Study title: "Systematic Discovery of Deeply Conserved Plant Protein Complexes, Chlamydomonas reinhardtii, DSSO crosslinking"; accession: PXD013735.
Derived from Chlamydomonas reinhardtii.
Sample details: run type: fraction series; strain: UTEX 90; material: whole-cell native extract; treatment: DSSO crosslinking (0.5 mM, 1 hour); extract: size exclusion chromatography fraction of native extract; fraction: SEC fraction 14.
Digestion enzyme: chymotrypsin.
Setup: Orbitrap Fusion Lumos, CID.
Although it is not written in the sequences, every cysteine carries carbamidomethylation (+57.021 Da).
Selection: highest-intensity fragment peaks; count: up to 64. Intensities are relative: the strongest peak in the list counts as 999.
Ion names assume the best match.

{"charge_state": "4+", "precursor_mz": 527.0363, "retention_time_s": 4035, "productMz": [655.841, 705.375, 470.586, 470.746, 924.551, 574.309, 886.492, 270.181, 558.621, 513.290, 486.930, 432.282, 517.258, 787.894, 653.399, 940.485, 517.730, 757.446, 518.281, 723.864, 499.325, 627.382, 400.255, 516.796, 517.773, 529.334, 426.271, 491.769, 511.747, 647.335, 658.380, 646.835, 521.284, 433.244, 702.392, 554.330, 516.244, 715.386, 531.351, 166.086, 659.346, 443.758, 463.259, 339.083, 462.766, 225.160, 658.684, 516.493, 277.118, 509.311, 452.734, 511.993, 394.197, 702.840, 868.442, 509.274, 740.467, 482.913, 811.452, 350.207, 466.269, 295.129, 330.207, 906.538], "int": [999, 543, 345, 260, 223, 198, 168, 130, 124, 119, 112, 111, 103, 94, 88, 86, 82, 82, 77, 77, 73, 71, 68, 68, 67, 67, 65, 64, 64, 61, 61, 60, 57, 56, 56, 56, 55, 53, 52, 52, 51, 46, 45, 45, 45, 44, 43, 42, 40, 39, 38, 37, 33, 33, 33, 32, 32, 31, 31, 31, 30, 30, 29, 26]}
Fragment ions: y4 (432.282); y5 (531.351); y6++ (330.207); b12++ (659.346); b13++ (723.864); b13+++ (482.913); b14++ (787.894); b15+++ (558.621); b18+++ (658.684)
Matches:
- GIFERSGKEELAEQVAKTL [0.90]
Mods: none
Theoretical neutral mass: 2104.1164 Da
Error: -0.2 ppm
Matched intensity: 10%
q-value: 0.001
Taxon: Chlamydomonas reinhardtii
Order not fixed by the main ion series: G1-A12, A16-T18